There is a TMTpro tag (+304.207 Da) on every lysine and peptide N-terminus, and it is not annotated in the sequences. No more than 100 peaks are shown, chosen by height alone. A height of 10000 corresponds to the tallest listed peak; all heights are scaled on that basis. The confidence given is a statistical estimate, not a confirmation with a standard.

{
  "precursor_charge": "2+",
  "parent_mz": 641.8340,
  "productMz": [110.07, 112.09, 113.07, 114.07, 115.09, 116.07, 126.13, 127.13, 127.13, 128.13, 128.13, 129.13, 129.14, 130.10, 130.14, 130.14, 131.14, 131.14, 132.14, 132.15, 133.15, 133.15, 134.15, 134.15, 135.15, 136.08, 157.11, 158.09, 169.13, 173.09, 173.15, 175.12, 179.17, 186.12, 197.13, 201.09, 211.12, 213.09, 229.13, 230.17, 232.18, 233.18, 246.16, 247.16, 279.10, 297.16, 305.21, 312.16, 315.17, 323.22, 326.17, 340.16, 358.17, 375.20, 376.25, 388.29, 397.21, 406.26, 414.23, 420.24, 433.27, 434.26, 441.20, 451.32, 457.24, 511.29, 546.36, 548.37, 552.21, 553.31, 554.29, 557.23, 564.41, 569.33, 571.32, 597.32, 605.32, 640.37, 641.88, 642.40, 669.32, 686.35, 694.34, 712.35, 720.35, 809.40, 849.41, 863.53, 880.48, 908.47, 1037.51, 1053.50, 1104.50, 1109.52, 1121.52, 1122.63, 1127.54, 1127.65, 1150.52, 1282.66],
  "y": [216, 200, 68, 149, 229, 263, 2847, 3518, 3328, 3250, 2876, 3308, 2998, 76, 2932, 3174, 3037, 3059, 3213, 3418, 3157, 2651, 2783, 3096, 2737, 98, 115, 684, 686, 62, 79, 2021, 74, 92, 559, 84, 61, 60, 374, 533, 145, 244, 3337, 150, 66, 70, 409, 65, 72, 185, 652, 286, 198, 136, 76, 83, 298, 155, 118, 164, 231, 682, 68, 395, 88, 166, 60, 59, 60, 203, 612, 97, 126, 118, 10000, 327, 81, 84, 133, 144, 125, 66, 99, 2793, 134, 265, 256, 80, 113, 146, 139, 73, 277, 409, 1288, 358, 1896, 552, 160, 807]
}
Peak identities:
- 175.12: y1 +R
- 246.16: y2 +A
- 375.20: y3 +E
- 571.32: y5 +PV
- 686.35: y6 +D
- 849.41: y7 +Y
- 434.26: b1 +E
- 597.32: b2 +Y
- 712.35: b3 +D
- 809.40: b4 +P
- 908.47: b5 +V
- 1037.51: b6 +E
- 157.11: y1-18
- 158.09: y1-17
- 229.13: y2-17
- 358.17: y3-17
- 457.24: y4-17
- 553.31: y5-18
- 554.29: y5-17
- 669.32: y6-17
- 694.34: b3-18
- 406.26: a1
- 569.33: a2
- 880.48: a5
- 1282.66: parent
- 169.13: PV-28 internal
- 173.09: EA-28 internal
- 197.13: PV internal
- 201.09: EA internal
- 213.09: DP internal
- 279.10: YD internal
- 312.16: DPV internal
- 326.17: PVE internal
- 397.21: PVEA internal
- 441.20: DPVE internal
- 112.09: imm. R-17
- 136.08: imm. Y
- 305.21: tag ion
- 126.13: tag reporter
- 127.13: tag reporter
- 127.13: tag reporter
- 128.13: tag reporter
- 128.13: tag reporter
- 129.13: tag reporter
- 129.14: tag reporter
- 130.14: tag reporter
- 130.14: tag reporter
- 131.14: tag reporter
- 131.14: tag reporter
- 132.14: tag reporter
- 132.15: tag reporter
- 133.15: tag reporter
- 133.15: tag reporter
- 134.15: tag reporter
- 134.15: tag reporter
- 135.15: tag reporter
- 247.16: y2 isotope
Sequences that fit:
- EYDPVEAR, confident
Chemical formula: C50[13C]7H88N12[15N]2O19 | Calculated monoisotopic mass: 1281.6526 Da | Precursor error: +0.7 ppm | Explained intensity: 89% | Bond coverage: 7 of 7 | Source protein: Microtubule-associated protein RP/EB family member 2 (MAPRE2, Q15555) | Species: Homo sapiens

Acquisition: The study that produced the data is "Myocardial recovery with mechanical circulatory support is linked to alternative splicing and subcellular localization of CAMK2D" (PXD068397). The sample was obtained from Homo sapiens. The digest was prepared with trypsin. Instrument used: Q Exactive HF-X. Processing: isotope clusters collapsed and converted to charge 1; other peaks left as measured.